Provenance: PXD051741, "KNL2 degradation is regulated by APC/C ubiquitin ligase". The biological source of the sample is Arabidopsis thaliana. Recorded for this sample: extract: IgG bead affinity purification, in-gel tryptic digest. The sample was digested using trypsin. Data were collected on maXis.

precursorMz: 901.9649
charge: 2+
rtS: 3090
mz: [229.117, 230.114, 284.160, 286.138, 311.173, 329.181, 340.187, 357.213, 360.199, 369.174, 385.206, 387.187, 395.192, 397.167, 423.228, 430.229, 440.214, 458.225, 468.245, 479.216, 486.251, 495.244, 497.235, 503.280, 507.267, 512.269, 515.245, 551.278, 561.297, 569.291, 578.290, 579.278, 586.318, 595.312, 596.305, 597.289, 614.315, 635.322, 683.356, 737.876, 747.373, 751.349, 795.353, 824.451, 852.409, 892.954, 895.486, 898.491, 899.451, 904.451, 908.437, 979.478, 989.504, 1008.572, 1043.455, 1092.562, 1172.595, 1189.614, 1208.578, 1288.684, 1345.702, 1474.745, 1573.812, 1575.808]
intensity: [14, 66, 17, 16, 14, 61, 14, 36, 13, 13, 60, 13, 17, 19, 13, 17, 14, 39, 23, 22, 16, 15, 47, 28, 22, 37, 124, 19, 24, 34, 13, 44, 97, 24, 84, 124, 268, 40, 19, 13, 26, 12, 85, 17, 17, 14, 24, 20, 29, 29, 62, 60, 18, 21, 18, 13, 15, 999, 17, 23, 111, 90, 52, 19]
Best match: TQVEGVPLALC(+57.02)QFQGR
Assignment confidence: 0.99
Next best: none
Calculated mass: 1801.9145 Da; Precursor error: +0.4 ppm; Bond coverage: 12 of 15; Residues the ladder does not order: T1-Q2, Q14-R16
Annotation: y(3) at 360.20; y(4) at 507.27; y(5) at 635.32; y(6) at 795.35; y(7) at 908.44; y(8) at 979.48; y(9) at 1092.56; y(10) at 1189.61; y(10)++ at 595.31; y(11) at 1288.68; y(12) at 1345.70; y(13) at 1474.75; y(13)++ at 737.88; y(14) at 1573.81; b(2) at 230.11; b(3) at 329.18; b(4) at 458.23; b(5) at 515.25; b(6) at 614.32; b(8) at 824.45; b(9) at 895.49; b(10) at 1008.57; y(10)-NH3 at 1172.60; b(3)-H2O at 311.17; b(4)-H2O at 440.21; b(5)-H2O at 497.24; b(6)-H2O at 596.31; b(6)-NH3 at 597.29; a(4) at 430.23; a(6) at 586.32; prec-H2O++ at 892.95; internal VE at 229.12; internal VEG at 286.14; internal VEGV at 385.21; internal PLALC(+57.02)Q at 683.36